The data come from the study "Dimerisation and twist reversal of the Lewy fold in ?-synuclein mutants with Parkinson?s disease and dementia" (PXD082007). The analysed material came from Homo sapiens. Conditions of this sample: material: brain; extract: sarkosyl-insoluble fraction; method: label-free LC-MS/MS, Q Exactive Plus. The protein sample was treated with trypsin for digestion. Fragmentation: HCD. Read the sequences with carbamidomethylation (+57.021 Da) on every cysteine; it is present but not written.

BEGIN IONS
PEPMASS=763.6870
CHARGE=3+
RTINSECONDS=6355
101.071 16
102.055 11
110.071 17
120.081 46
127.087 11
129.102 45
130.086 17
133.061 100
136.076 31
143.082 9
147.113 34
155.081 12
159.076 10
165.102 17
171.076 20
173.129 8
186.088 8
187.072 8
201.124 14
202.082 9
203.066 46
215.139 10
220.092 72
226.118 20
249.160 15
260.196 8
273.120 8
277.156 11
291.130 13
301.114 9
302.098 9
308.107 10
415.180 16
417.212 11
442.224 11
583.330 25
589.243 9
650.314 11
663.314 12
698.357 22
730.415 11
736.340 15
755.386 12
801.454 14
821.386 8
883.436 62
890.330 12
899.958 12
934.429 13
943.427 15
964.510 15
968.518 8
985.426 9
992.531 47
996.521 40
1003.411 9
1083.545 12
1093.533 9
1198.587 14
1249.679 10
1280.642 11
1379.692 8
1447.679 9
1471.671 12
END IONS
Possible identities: {"ARNLQDGQISDTGDLGEDIASN": "99%"}
Chemical formula: C91H149N29O40; Theoretical neutral mass: 2288.0517 Da; Error: -5.5 ppm; Intensity explained: 54%; Bonds covered: 14 of 21; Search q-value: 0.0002; Protein: Kinesin-like protein KIF21A (KIF21A, Q7Z4S6); Location: 1653-1674; Measured neutral mass: 2288.039 Da; Stretches of unproven order: A1-Q5, G13-D14, L15-G16, E17-D18
Labelled peaks:
101.071 immonium Q
102.055 immonium E
133.061 y1
159.076 TG internal
173.129 IS-CO internal
186.088 GQ internal
187.072 GE internal
201.124 IS internal
202.082 y2-H2O
203.066 y2-NH3
220.092 y2
273.120 y3-H2O
291.130 y3
301.114 QDG internal
302.098 GED internal
415.180 DLGE internal
442.224 b8(2+)
583.330 b5
650.314 b12(2+)
698.357 b6
736.340 b14(2+)
755.386 b7
821.386 b16(2+)
883.436 b8
934.429 b18-H2O(2+)
943.427 b18(2+)
996.521 b9
1083.545 b10
1198.587 b11
1471.671 b14